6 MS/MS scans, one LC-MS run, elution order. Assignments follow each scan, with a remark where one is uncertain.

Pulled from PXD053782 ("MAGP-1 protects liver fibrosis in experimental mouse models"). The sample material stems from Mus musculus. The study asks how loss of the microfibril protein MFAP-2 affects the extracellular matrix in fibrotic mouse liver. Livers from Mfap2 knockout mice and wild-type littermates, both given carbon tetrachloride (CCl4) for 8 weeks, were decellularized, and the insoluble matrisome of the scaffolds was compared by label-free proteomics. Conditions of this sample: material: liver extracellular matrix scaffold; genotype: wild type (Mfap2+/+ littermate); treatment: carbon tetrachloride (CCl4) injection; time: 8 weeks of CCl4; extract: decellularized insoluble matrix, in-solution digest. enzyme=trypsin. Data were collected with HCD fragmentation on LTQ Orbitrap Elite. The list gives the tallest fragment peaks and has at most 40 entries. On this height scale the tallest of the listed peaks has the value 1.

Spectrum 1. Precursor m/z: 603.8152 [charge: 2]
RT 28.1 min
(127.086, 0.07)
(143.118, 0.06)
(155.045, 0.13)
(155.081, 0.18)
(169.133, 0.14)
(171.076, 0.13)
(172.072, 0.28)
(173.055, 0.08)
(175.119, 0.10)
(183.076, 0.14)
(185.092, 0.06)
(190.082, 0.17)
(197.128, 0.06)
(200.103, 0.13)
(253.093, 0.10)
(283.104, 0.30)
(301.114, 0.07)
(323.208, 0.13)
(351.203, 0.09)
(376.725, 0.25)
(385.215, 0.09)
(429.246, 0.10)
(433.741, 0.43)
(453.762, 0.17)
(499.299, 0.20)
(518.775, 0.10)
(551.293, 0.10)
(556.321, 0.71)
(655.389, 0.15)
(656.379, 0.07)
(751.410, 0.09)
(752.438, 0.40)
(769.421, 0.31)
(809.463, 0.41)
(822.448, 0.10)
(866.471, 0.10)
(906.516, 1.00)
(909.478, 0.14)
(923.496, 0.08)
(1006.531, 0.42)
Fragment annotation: 175.119 (y(1)), 499.299 (y(5)), 556.321 (y(6)), 655.389 (y(7)), 752.438 (y(8)), 376.725 (y(8)^2), 809.463 (y(9)), 906.516 (y(10)), 453.762 (y(10)^2), 173.055 (b(2)), 301.114 (b(3)), 155.045 (b(2)-H2O), 283.104 (b(3)-H2O), 127.086 (int. PG-CO), 155.081 (int. PG), 169.133 (int. PV-CO), 197.128 (int. PV), 351.203 (int. PGPV)
Rank 1: S(fo)GQPGPVGPAGVR
Chance of being right: 0.50
Also possible: (fo)-SGQPGPVGPAGVR 0.40

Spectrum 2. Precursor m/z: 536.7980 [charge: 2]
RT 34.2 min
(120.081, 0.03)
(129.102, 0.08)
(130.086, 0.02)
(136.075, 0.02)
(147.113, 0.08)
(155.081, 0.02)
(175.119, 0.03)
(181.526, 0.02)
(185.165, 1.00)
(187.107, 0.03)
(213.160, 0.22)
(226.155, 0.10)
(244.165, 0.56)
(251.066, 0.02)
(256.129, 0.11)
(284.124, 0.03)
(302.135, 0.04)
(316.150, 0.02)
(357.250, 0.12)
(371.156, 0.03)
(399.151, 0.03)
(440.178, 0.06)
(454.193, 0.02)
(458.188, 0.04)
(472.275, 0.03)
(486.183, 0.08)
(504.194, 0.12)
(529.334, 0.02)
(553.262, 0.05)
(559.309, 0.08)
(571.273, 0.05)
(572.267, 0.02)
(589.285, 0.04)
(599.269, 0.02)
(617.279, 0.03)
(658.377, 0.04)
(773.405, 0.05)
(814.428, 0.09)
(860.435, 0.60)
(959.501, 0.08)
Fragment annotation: 147.113 (y(1)), 244.165 (y(2)), 357.250 (y(3)), 472.275 (y(4)), 559.309 (y(5)), 658.377 (y(6)), 773.405 (y(7)), 860.435 (y(8)), 959.501 (y(9)), 213.160 (b(2)), 129.102 (y(1)-H2O), 130.086 (y(1)-NH3), 226.155 (y(2)-H2O), 185.165 (a(2)), 187.107 (int. VS), 284.124 (int. VSS(fo)-H2O), 302.135 (int. VSS(fo)), 316.150 (int. SDL)
Rank 1: LVSS(fo)VSDLPK
Chance of being right: 0.90
Also possible: none found
Error: +0.2 ppm; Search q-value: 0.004

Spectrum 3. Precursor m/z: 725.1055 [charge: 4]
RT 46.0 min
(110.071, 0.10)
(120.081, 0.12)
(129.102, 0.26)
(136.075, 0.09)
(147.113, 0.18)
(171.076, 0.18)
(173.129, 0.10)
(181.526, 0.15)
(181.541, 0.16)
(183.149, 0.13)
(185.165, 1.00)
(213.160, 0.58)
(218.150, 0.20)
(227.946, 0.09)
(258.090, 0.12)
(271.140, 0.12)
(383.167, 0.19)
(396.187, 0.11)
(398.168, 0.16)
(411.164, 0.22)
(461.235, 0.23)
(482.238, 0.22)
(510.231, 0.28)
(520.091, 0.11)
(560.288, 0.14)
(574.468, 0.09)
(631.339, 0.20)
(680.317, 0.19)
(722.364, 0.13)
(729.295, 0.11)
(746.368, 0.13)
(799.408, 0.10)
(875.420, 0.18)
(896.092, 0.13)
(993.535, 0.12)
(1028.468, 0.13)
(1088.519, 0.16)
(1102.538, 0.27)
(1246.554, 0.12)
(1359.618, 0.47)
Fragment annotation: 147.113 (y(1)), 218.150 (y(2)), 461.235 (y(4)), 631.339 (y(6)), 746.368 (y(7)), 875.420 (y(8)), 1102.538 (y(11)), 1359.618 (y(13)), 680.317 (y(13)^2), 1088.519 (y(20)^2), 213.160 (b(2)), 129.102 (y(1)-H2O), 185.165 (a(2)), 258.090 (int. PC(cam)), 411.164 (int. TDGH), 110.071 (imm(H)), 136.075 (imm(Y))
Rank 1: IVVTDGHPLEGYKEPC(cam)GGLEDAVNEAK
Chance of being right: 0.90
Also possible: none found
Error: +0.6 ppm; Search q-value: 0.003

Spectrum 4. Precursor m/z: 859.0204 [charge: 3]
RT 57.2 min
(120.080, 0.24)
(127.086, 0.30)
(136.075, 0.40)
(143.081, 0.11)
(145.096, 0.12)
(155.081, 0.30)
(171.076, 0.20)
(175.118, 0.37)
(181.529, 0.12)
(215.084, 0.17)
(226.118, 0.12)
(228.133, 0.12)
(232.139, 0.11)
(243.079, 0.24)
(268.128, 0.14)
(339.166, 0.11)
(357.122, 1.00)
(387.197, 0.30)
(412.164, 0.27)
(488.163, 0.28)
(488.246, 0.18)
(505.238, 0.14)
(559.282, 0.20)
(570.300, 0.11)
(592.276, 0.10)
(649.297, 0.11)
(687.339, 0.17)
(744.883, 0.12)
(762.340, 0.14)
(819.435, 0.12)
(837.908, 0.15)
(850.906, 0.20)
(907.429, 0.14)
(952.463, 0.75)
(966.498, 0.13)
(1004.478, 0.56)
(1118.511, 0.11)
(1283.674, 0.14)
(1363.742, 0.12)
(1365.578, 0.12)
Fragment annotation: 175.118 (y(1)), 387.197 (y(3)), 488.246 (y(4)), 559.282 (y(5)), 687.339 (y(6)), 907.429 (y(8)), 1004.478 (y(9)), 1118.511 (y(10)), 1365.578 (y(12)), 243.079 (b(2)), 357.122 (b(3)), 488.163 (b(4)), 215.084 (a(2)), 127.086 (int. PG-CO), 155.081 (int. PG), 136.075 (imm(Y))
Rank 1: C(pyrocam)VNMIGTYQC(cam)SC(cam)NPGYQATPDR
Chance of being right: 0.75
Also possible: none found

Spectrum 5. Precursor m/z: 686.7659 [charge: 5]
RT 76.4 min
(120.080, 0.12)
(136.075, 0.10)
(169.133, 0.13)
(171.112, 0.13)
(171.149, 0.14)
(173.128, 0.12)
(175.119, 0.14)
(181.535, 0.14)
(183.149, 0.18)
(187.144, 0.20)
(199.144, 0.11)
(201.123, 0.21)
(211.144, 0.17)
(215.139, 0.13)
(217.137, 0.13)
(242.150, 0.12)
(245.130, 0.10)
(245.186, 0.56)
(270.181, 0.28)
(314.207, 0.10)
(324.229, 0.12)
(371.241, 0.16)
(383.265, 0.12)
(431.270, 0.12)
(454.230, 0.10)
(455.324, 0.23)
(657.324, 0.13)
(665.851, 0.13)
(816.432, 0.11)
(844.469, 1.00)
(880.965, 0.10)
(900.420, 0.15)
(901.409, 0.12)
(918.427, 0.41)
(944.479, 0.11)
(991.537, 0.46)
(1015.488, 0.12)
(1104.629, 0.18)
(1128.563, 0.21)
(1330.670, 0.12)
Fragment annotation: 175.119 (y(1)), 371.241 (y(3)), 1330.670 (y(12)), 665.851 (y(12)^2), 816.432 (y(15)^2), 944.479 (y(17)^2), 199.144 (b(2)), 991.537 (y(9)-H2O), 657.324 (y(12)-NH3^2), 171.149 (a(2)), 314.207 (int. SIL)
Rank 1: VVSGSGTQEASILVTIQQTLSPSHSQ(deam)SVVHPVR
Chance of being right: 0.50
Also possible: none found

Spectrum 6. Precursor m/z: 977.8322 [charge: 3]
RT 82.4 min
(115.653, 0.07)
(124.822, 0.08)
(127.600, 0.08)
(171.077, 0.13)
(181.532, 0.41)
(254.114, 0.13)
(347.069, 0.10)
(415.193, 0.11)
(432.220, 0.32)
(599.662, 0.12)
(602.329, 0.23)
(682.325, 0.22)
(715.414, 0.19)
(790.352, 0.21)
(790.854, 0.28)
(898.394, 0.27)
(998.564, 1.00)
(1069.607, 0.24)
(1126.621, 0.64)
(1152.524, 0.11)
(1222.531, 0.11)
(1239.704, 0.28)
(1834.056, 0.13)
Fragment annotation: 432.220 (y(4)), 602.329 (y(6)), 715.414 (y(7)), 998.564 (y(10)), 1069.607 (y(11)), 1126.621 (y(12)), 1239.704 (y(13)), 898.394 (b(11)), 415.193 (y(4)-NH3), 1222.531 (b(15)-H2O), 171.077 (int. P(ox)G)
Rank 1: GPSGEP(ox)GTAGAP(ox)GTAGPQGLLGAP(ox)GILGLP(ox)GSR
Chance of being right: 0.30
Also possible: GP(ox)SGEPGTAGAP(ox)GTAGPQGLLGAP(ox)GILGLP(ox)GSR 0.10